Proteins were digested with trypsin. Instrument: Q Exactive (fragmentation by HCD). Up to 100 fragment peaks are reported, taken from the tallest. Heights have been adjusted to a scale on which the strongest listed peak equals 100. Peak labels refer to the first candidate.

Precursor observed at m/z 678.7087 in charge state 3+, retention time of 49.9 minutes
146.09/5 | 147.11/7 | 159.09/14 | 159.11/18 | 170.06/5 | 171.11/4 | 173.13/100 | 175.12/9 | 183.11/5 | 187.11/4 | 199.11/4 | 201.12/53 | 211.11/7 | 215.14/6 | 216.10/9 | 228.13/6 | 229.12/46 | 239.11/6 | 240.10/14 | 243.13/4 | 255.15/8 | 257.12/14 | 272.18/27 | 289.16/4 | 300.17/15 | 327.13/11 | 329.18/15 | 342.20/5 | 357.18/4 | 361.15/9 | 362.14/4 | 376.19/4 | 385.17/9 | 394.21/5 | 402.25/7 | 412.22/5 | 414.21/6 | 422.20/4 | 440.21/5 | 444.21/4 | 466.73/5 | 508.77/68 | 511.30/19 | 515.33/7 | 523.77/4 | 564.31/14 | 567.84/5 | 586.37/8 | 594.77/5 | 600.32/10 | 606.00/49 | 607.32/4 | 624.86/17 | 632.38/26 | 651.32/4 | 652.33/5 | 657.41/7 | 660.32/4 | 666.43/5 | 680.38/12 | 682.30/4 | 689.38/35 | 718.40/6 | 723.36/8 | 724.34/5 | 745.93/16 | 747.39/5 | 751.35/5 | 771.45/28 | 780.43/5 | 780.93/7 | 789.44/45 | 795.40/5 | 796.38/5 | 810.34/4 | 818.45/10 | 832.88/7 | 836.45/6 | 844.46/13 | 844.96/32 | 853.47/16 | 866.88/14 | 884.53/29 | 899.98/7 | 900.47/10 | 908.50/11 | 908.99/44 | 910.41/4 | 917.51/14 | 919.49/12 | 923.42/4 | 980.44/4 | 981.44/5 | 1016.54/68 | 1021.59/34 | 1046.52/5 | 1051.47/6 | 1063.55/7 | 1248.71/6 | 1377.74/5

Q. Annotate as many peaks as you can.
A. 175.12 y1 +R | 289.16 y2 +N | 402.25 y3 +L | 515.33 y4 +L | 586.37 y5 +A | 657.41 y6 +A | 771.45 y7 +N | 884.53 y8 +L | 1021.59 y9 +H | 511.30 y9++ | 567.84 y10++ +I | 1248.71 y11 +N | 624.86 y11++ | 689.38 y12++ +E | 745.93 y13++ +I | 789.44 y14++ +S | 853.47 y15++ +Q | 917.51 y16++ +Q | 201.12 b2 +TV | 329.18 b3 +Q | 680.38 y12-H2O++ | 780.43 y14-H2O++ | 780.93 y14-NH3++ | 844.46 y15-H2O++ | 844.96 y15-NH3++ | 908.50 y16-H2O++ | 908.99 y16-NH3++ | 183.11 b2-H2O | 440.21 b4-NH3 | 173.13 a2 | 215.14 int. IE-CO | 216.10 int. QS | 228.13 int. VQ | 243.13 int. IE | 257.12 int. QQ | 357.18 int. IEN | 444.21 int. SIEN

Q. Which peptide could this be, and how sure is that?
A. TVQQSIENIHLNAALLNR 0.99
Probably co-isolated: EVIPTADPAVAFK (2+, m/z 679.37): 147.11 y1 | 229.12 b2 | 342.20 b3 | 632.38 y6 | 818.45 y8 | 919.49 y9 | 1016.54 y10